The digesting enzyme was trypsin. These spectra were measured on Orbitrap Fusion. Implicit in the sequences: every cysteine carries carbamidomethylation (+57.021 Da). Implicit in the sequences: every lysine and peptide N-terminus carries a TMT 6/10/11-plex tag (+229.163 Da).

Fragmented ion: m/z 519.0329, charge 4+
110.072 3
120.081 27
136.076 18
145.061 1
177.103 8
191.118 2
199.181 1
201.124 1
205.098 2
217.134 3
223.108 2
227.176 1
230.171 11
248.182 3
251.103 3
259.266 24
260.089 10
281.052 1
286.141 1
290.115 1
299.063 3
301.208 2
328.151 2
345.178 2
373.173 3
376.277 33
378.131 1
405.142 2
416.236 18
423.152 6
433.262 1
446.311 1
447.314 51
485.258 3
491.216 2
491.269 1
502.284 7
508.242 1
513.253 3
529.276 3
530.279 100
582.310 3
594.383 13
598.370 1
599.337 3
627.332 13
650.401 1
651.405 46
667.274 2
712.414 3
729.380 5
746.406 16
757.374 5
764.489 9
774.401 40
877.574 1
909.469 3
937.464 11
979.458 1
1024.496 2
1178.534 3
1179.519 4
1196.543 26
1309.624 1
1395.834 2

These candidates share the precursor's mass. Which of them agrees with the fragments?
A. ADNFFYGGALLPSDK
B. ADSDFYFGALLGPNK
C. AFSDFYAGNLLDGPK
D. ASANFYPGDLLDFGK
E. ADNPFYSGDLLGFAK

The peptide is ADNPFYSGDLLGFAK (E). Totals of matched b and y ions: 4 for A, 3 for B, 2 for C, 2 for D and 15 for E.

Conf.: secure, 99%
Identified fragments: y(1) = 376.277 | y(2) = 447.314 | y(3) = 594.383 | y(4) = 651.405 | y(5) = 764.489 | y(6) = 877.574 | b(1) = 301.208 | b(2) = 416.236 | b(3) = 530.279 | b(4) = 627.332 | b(5) = 774.401 | b(6) = 937.464 | b(7) = 1024.496 | b(9) = 1196.543 | b(10) = 1309.624 | b(3)-NH3 = 513.253 | b(5)-NH3 = 757.374 | b(9)-H2O = 1178.534 | b(9)-NH3 = 1179.519 | a(3) = 502.284 | a(4) = 599.337 | a(5) = 746.406 | a(6) = 909.469 | int(SG) = 145.061 | int(GF-CO) = 177.103 | int(LL-CO) = 199.181 | int(GF) = 205.098 | int(YS-CO) = 223.108 | int(LL) = 227.176 | int(YS) = 251.103 | int(SGD) = 260.089 | int(GDL) = 286.141 | int(SGDL) = 373.173 | int(YSGD) = 423.152 | int(PFYSGD) = 667.274 | immonium F = 120.081 | immonium Y = 136.076 | cleaved tag = 230.171